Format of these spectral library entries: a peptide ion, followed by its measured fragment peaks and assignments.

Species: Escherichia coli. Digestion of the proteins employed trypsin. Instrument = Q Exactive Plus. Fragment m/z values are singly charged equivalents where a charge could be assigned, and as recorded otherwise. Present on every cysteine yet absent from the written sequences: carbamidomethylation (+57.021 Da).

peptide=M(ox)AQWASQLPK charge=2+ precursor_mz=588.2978
101.071, 30% = immonium Q;
120.081, 15%;
129.102, 24% = y1-H2O;
147.113, 9% = y1;
152.057, 10%;
158.331, 9%;
175.119, 16%;
187.144, 48%;
189.123, 8%;
191.084, 45% = a2;
201.123, 10%;
210.026, 13%;
219.080, 33% = b2;
244.165, 64% = y2;
273.119, 57%;
303.177, 11%;
347.137, 40% = b3;
358.206, 36%;
360.154, 27%;
386.205, 38%;
387.867, 33%;
440.212, 13%;
457.237, 21%;
458.905, 12%;
505.224, 8%;
542.009, 21%;
543.004, 47%;
547.786, 13%;
556.297, 10% = p-CH4SO 2+;
572.337, 18% = y5;
628.304, 45%;
643.379, 44% = y6;
662.328, 8%;
690.339, 26%;
829.454, 53% = y7;
940.482, 8% = y8-NH3;
957.512, 17% = y8;
962.469, 41%;
987.454, 100%;
1028.541, 9% = y9
Chance of being right: 99%

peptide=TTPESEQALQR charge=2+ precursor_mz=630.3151
112.051, 8%;
130.086, 4%;
152.057, 2%;
157.097, 1%;
158.252, 2%;
175.107, 5% = a2;
199.108, 2% = TP internal;
203.102, 4% = b2;
227.103, 7% = PE internal;
487.298, 3% = y4;
520.266, 1% = y9-H2O 2+;
520.762, 3%;
531.250, 1%;
579.791, 1% = y10 2+;
602.318, 1%;
831.429, 12% = y7;
960.474, 4% = y8;
1057.529, 100% = y9;
1197.592, 3%;
1259.635, 15%
Chance of being right: 99%

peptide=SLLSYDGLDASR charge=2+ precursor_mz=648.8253
101.072, 7%;
110.072, 20%;
112.051, 5%;
112.087, 3% = immonium R-NH3;
119.050, 3%;
123.661, 3%;
129.102, 9%;
136.076, 8% = immonium Y;
143.118, 5%;
147.112, 3%;
158.521, 10%;
171.165, 3%;
173.128, 73% = a2;
175.119, 11% = y1;
178.053, 9%;
197.129, 5%;
201.124, 72% = b2;
210.024, 3%;
216.833, 4%;
314.208, 10% = b3;
347.946, 3%;
383.226, 4% = b4-H2O;
399.517, 4%;
416.258, 7%;
448.215, 4% = y4;
533.429, 5%;
588.309, 15%;
618.315, 28% = y6;
634.109, 4%;
663.307, 4%;
690.352, 4%;
733.348, 45% = y7;
777.392, 13%;
809.381, 10%;
867.413, 4%;
868.414, 7%;
896.413, 44% = y8;
983.442, 100% = y9;
1017.439, 4%;
1096.528, 37% = y10
Chance of being right: 99%